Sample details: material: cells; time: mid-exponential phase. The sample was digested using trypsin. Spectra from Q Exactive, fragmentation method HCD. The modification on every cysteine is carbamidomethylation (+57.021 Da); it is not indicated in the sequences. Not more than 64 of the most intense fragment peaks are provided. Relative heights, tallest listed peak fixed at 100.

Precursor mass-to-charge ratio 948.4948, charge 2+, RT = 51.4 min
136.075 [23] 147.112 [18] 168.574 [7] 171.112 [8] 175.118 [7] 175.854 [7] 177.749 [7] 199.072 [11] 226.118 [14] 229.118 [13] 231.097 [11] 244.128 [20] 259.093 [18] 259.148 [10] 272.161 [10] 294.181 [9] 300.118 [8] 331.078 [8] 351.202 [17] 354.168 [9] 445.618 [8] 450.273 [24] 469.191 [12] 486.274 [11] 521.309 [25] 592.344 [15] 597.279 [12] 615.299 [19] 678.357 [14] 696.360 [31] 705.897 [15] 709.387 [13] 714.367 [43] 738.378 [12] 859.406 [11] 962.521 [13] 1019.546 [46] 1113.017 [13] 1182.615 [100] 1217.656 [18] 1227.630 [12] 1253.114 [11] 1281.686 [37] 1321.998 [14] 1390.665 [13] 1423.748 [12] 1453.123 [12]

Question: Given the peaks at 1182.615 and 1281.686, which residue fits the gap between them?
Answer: The difference is 99.071, which corresponds to valine (V), residue mass 99.068.

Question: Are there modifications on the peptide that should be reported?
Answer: No, none.

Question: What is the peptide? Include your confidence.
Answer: EELDKVYAGDIAAAVGFK 0.99

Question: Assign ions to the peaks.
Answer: 1182.62 = y(12) | 1019.55 = y(11) | 714.37 = b(6) | 1281.69 = y(13) | 696.36 = b(6)-H2O | 521.31 = y(5) | 450.27 = y(4) | 136.08 = imm Y | 244.13 = internal DK | 615.30 = b(5) | 259.09 = b(2) | 147.11 = y(1) | 351.20 = y(3) | 592.34 = y(6) | 229.12 = internal LD | 469.19 = b(4)-H2O | 231.10 = a(2) | 294.18 = y(2) | 354.17 = b(3)-H2O | 171.11 = internal AV

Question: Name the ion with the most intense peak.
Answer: Assignment for m/z 1182.615: y(12), i.e. the last 12 residues (YAGDIAAAVGFK), charge 1+.

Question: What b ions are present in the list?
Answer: b2, b5 and b6.

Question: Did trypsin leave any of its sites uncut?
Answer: 1; cleavage was missed after K5.